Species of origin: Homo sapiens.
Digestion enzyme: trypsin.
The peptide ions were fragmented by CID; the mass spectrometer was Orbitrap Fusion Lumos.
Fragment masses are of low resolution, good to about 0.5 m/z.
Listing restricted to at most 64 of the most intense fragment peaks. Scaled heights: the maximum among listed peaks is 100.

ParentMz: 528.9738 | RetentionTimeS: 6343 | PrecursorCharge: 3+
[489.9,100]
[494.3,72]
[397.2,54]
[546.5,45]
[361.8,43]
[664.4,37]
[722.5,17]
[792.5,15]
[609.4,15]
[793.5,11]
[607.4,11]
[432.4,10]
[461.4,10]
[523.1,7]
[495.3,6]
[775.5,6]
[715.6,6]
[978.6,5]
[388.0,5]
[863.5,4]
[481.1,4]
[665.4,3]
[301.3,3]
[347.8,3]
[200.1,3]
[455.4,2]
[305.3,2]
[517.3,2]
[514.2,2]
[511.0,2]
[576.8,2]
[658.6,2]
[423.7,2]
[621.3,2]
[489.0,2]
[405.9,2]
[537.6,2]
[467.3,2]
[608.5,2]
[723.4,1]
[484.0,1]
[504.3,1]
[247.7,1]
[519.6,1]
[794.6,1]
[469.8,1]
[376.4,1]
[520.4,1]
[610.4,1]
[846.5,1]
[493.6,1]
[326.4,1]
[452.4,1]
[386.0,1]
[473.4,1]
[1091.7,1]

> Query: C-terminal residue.
Histidine (H).

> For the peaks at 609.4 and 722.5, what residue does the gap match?
Here the gap is 113.1, a match for leucine or isoleucine (L/I) with its residue mass of 113.1.

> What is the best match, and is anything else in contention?
[+229.1629]-APGPGLAQGLPQLH
Reliability: 99%
Not ruled out: none close

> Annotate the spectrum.
301.3 = b1+ | 305.3 = b5++ | 361.8 = b6++ | 397.2 = y3+ | 432.4 = y8++ | 455.4 = b3+ | 461.4 = b8++ | 489.9 = b9++ | 494.3 = y4+ | 495.3 = y4+ isotope | 517.3 = y10++ | 523.1 = parent-H2O+++ | 546.5 = b10++ | 607.4 = y5+ | 608.5 = y5+ isotope | 609.4 = b5+ | 610.4 = b5+ isotope | 664.4 = y6+ | 665.4 = y6+ isotope | 715.6 = b13++ | 722.5 = b6+ | 723.4 = b6+ isotope | 792.5 = y7+ | 863.5 = y8+ | 978.6 = b9+ | 1091.7 = b10+

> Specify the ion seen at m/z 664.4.
m/z 664.4 is y6+: the last 6 residues (GLPQLH), charge 1+.

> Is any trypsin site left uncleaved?
None present.